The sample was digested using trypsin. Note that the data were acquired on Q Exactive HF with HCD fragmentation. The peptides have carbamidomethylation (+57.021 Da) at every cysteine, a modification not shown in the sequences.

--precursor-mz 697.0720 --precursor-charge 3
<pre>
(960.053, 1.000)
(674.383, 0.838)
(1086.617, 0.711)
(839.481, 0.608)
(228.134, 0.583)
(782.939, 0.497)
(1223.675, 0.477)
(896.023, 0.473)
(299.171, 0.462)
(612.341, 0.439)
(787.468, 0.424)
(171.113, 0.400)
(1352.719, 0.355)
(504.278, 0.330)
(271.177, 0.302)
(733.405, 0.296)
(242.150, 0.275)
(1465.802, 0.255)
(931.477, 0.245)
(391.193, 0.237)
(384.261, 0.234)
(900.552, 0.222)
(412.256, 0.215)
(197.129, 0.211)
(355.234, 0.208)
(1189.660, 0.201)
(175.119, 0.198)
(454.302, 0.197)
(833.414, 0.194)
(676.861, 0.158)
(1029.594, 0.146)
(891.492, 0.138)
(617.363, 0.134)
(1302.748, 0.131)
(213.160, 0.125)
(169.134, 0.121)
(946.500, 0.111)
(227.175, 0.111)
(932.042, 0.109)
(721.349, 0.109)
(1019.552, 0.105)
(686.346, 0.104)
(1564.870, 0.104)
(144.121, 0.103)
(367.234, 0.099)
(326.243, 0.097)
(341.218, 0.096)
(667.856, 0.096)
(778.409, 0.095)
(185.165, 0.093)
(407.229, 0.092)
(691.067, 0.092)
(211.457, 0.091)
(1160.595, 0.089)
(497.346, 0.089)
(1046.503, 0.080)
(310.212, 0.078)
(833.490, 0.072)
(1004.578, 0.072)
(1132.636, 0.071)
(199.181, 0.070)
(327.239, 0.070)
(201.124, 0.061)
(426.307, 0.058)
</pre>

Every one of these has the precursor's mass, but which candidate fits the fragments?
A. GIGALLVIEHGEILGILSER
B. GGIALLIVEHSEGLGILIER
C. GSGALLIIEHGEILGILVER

Answer: A

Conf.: very high
Peak identities: y18++ at 960.053; y6 at 674.383; y10 at 1086.617; y15++ at 839.481; b3 at 228.134; y14++ at 782.939; y11 at 1223.675; y16++ at 896.023; b4 at 299.171; y11++ at 612.341; y7 at 787.468; b2 at 171.113; y12 at 1352.719; y4 at 504.278; a4 at 271.177; y13++ at 733.405; IGA internal at 242.150; y13 at 1465.802; y3 at 391.193; a5 at 384.261; y8 at 900.552; b5 at 412.256; IGAL internal at 355.234; b12 at 1189.660; y1 at 175.119; y12++ at 676.861; y9 at 1029.594; y5 at 617.363; b13 at 1302.748; LV internal at 213.160; LL internal at 227.175; y14 at 1564.870; LLV internal at 326.243; y12-H2O++ at 667.856; LV-CO internal at 185.165; prec-H2O+++ at 691.067; LL-CO internal at 199.181; LS internal at 201.124